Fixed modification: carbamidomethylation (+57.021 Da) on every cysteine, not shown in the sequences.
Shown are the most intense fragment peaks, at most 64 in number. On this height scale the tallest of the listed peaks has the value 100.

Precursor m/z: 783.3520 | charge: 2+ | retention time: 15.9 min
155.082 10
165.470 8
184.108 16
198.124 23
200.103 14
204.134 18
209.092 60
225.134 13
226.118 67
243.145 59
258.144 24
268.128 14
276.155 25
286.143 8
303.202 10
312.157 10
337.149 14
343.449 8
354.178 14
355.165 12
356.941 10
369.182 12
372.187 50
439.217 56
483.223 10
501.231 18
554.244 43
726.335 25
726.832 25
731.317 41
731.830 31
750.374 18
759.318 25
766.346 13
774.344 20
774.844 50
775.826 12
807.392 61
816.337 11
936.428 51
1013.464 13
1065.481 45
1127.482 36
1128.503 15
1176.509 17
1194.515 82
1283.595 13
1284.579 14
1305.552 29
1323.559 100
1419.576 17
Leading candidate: NKEEEEGPVDYEK, probability 99%
PTMs: none
Molecular formula: C66H100N16O28
Mass error: +0.1 ppm
Explained intensity: 77%
Backbone bonds with an ion: 11 of 12
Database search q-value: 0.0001
Order taken from the database: P8-V9
Assigned peaks:
155.082 int. GP
225.134 b2-H2O
226.118 b2-NH3
243.145 b2
258.144 y2-H2O
276.155 y2
312.157 int. PVD
354.178 b3-H2O
355.165 b3-NH3
372.187 b3
439.217 y3
483.223 b4-H2O
501.231 b4
554.244 y4
726.335 y12++
726.832 y12++ iso1
731.317 a6
750.374 y6
759.318 b6
774.344 precursor-H2O++
774.844 precursor-NH3++
807.392 y7
816.337 b7
936.428 y8
1065.481 y9
1127.482 b10
1176.509 y10-H2O
1194.515 y10
1305.552 y11-H2O
1323.559 y11
1419.576 b12

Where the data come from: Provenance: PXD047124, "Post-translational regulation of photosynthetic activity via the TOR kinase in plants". Material from Nicotiana benthamiana was analysed. The peptides result from digestion with trypsin. For these measurements the instrument was Q Exactive and fragmentation was done by HCD.